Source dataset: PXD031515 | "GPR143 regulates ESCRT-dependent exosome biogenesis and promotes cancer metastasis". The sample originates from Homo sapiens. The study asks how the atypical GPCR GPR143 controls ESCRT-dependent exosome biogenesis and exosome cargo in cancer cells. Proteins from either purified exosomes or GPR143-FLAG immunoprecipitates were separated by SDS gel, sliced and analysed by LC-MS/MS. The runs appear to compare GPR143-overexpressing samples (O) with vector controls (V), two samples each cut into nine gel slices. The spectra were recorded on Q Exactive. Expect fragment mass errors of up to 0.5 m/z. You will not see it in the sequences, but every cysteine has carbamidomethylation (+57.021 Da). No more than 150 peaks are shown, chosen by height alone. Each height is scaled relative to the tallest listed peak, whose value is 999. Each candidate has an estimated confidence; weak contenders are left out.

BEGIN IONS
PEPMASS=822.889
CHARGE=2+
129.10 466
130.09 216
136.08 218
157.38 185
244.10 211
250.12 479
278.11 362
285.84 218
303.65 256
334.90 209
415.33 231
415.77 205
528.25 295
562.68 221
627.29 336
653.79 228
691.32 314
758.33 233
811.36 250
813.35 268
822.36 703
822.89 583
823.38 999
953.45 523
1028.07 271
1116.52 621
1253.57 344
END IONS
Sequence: not identified